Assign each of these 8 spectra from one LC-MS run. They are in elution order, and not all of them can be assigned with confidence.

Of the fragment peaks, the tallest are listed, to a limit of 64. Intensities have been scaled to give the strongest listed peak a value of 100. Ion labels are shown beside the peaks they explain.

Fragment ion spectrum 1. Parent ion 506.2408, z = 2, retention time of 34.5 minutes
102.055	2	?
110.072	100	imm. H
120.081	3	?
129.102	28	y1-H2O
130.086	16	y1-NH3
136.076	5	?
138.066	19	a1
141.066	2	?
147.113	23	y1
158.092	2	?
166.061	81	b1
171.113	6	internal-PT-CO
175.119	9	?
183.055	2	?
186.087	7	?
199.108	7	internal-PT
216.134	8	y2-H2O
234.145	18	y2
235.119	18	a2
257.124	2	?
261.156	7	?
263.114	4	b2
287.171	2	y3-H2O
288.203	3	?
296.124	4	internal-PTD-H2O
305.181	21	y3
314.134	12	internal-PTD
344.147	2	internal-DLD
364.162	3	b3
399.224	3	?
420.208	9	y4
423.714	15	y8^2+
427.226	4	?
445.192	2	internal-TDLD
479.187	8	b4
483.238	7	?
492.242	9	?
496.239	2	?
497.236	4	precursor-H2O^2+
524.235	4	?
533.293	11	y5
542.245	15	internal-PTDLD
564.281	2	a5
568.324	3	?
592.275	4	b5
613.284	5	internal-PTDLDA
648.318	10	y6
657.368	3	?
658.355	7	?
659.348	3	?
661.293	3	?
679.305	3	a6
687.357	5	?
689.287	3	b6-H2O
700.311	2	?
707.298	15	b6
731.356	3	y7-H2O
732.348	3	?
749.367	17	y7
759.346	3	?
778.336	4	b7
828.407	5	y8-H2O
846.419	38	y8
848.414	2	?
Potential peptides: {"(+27.99)-HPTDLDASK": "85%"}
Monoisotopic mass: 1010.4669 Da
Error: +0.2 ppm
Matched intensity: 84%
Bonds covered: 8 of 8
Source protein: Creatine kinase S-type, mitochondrial (Ckmt2, Q6P8J7)
Protein positions: 141-149
Order not shown by the fragments: none

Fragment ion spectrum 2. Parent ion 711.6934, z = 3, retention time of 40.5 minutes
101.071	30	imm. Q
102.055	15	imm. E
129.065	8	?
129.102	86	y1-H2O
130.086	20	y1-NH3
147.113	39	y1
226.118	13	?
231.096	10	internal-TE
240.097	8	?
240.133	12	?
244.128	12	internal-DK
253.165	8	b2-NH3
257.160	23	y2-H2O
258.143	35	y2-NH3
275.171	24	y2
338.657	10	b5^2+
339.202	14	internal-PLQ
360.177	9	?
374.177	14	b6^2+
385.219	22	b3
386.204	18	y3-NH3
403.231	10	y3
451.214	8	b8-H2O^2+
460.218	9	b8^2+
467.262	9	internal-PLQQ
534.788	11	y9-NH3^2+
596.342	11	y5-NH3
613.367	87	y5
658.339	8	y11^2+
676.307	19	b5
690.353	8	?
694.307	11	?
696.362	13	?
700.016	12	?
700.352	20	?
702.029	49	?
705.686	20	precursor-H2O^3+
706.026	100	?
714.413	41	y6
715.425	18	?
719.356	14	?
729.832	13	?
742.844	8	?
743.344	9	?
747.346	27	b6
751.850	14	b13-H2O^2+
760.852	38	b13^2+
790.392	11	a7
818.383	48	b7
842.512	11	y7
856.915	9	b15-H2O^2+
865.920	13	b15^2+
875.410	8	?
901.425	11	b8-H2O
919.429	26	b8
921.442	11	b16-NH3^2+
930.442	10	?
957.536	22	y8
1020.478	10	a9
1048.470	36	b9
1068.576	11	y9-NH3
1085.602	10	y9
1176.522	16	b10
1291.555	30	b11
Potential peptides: {"IRDQM(+31.99)AATEQDKTPLQQK": "90%"}
Monoisotopic mass: 2132.0532 Da
Error: +2.4 ppm
Matched intensity: 74%
Bonds covered: 13 of 17
Source protein: Sarcoplasmic/endoplasmic reticulum calcium ATPase 1 (Atp2a1, Q8R429)
Protein positions: 235-252
Order not shown by the fragments: I1-D3, Q4-M5, P14-L15

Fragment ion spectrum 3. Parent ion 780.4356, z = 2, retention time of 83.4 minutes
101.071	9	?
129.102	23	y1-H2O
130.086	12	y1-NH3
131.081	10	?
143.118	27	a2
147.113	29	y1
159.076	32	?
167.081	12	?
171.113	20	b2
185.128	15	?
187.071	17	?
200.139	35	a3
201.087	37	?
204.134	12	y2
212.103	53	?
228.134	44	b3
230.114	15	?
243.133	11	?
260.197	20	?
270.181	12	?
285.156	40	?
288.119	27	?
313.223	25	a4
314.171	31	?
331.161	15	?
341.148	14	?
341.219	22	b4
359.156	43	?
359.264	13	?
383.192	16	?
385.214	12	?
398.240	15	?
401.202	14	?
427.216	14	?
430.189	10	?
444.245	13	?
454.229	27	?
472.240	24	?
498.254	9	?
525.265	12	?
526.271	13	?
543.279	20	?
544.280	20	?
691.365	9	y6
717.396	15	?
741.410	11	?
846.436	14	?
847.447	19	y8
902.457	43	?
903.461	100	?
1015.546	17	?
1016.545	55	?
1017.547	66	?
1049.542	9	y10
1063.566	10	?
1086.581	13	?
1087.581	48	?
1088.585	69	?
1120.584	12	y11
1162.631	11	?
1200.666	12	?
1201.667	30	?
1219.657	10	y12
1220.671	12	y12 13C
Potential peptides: {"AVGIVATTGVSTE(+57.02)IGK": "70%"}

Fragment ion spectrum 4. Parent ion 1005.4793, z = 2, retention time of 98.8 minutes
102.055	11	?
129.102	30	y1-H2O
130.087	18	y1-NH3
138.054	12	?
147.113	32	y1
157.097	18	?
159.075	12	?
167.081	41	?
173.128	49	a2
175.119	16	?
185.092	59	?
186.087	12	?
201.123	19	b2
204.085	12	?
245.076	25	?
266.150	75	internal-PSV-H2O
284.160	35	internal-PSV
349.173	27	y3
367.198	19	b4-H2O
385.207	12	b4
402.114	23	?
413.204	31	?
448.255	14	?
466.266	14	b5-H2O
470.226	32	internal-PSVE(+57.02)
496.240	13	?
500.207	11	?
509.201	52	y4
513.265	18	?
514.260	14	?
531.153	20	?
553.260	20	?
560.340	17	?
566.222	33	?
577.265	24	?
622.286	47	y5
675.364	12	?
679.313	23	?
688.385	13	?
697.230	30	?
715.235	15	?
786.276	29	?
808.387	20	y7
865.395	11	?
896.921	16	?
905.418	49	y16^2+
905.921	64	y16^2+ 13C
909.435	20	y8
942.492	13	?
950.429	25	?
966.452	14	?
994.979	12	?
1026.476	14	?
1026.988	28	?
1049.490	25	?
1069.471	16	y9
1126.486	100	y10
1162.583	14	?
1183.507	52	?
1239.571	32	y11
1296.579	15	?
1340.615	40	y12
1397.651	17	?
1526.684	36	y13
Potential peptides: {"SLPSVE(+57.02)TLGC(+57.02)TSVIC(+57.02)SDK": "75%"}

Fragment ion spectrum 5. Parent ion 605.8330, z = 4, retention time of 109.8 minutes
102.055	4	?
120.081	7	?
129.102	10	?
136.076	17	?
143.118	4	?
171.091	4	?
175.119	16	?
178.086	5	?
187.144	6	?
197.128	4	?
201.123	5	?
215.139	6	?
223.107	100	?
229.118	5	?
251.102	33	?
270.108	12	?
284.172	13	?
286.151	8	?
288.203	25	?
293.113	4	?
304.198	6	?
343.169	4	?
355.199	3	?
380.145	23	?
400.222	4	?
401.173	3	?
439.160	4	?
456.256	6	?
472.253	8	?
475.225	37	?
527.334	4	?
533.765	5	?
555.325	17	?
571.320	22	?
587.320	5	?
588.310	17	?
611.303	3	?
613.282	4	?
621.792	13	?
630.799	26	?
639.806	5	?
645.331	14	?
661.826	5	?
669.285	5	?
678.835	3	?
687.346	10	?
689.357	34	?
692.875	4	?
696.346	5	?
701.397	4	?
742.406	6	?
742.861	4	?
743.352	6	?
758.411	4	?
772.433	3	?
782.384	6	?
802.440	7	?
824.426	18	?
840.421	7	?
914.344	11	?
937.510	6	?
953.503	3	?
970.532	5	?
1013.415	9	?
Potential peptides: none found

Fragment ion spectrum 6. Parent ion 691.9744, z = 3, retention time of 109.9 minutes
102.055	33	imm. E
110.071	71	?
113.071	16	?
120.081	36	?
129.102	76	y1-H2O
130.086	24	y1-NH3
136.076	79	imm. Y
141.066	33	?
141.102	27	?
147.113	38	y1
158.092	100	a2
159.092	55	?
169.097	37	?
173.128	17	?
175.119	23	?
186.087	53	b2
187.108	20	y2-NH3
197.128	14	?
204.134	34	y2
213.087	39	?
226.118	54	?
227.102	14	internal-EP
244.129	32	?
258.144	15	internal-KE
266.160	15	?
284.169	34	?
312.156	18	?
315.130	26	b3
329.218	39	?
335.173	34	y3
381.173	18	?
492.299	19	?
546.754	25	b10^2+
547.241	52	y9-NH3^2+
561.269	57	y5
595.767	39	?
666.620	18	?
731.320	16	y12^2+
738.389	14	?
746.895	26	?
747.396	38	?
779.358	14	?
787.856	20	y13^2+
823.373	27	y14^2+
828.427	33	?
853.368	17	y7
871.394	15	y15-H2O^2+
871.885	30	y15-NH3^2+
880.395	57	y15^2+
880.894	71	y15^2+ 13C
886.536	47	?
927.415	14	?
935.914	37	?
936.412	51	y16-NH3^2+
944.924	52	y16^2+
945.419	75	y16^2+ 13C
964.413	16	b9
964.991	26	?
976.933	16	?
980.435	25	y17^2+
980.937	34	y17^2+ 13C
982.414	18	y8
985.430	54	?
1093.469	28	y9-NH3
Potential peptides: {"NAENAIEALKEYEPEMGK plus a calcium ion in place of two protons (+37.947 Da), site not determined": "90%"}

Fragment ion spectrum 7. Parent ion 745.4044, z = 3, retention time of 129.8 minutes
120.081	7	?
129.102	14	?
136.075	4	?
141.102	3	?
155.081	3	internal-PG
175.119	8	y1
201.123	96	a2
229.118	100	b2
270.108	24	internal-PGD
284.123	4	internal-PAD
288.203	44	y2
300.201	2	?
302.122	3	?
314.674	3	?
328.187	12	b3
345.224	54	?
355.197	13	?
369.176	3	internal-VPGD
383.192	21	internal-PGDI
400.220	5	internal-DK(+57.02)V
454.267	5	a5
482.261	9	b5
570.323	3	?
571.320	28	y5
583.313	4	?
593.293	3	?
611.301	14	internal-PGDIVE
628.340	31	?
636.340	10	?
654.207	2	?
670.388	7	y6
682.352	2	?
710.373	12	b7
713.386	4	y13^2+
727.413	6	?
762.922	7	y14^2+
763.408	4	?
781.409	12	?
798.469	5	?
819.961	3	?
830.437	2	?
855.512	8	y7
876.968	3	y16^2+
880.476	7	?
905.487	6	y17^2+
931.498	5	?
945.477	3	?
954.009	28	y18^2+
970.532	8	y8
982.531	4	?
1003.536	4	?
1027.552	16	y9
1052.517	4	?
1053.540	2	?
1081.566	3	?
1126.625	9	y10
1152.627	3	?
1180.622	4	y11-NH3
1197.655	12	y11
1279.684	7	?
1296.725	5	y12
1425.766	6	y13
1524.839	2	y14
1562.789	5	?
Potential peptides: {"DIVPGDIVEVAVGDK(+57.02)VPADIR": "35%", "DIVPGDIVEVAVGDKVPAD(+57.02)IR": "20%", "DIVPGDIVEVAVGDKVPAD(+57.02)LR": "20%"}

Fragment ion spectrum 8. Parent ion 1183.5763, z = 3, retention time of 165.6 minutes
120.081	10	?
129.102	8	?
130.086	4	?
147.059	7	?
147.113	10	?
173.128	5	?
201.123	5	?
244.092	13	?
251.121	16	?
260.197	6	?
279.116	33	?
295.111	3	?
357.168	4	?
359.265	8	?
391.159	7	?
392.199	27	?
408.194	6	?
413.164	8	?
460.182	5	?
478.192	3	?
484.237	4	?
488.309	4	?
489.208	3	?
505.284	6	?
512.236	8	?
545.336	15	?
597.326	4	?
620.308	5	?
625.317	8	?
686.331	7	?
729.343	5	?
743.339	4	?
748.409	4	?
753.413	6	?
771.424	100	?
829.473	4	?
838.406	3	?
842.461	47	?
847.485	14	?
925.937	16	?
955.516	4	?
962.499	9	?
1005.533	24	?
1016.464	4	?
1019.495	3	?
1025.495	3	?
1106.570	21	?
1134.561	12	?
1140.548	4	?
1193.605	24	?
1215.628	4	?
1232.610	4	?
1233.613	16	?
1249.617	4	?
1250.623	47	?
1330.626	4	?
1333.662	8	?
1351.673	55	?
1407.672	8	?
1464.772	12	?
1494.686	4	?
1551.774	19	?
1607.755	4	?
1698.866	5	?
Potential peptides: no peptide assigned

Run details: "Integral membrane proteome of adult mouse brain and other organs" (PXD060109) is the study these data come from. Source species: Mus musculus. The sample: genotype: wild type; material: skeletal muscle; extract: integral membrane fraction (carbonate-extracted); time: adult. Enzyme: trypsin.